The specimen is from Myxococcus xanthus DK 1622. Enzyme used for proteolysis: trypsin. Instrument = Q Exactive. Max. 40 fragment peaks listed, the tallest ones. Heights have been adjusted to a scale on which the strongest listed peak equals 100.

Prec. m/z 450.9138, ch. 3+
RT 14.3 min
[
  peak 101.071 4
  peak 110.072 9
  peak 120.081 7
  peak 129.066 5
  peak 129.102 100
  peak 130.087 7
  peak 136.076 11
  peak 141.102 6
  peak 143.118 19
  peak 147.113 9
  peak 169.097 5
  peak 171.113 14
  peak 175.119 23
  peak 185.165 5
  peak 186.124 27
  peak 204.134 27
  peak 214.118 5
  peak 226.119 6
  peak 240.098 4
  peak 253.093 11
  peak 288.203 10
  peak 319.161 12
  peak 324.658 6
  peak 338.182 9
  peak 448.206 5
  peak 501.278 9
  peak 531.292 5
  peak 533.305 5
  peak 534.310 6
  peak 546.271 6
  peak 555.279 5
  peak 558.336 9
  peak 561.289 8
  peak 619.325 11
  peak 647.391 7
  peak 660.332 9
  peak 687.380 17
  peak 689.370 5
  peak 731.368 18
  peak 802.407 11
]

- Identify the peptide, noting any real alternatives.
  IKEQYKLEN(deam)GK
Confidence: 99%
Alternative assignments: none in contention

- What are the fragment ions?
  [(101.071, "imm(Q)"), (129.102, "y1-H2O"), (130.087, "y1-NH3"), (136.076, "imm(Y)"), (147.113, "y1"), (186.124, "y2-H2O"), (204.134, "y2"), (319.161, "y3"), (448.206, "y4"), (533.305, "int. QYKL"), (546.271, "y9-H2O++"), (555.279, "y9++"), (561.289, "y5"), (619.325, "y10++")]

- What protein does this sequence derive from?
  Long-chain-fatty-acid--CoA ligase (MXAN_2536, Q1D9B8), residues 458 to 468.

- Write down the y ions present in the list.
  y1, y2, y3, y4, y5, y9 and y10.

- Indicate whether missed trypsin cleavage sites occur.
  Missed cleavage count: 2; located after K2 and K6.

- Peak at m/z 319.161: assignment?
  The ion y3 accounts for m/z 319.161: the last 3 residues (NGK), charge 1+.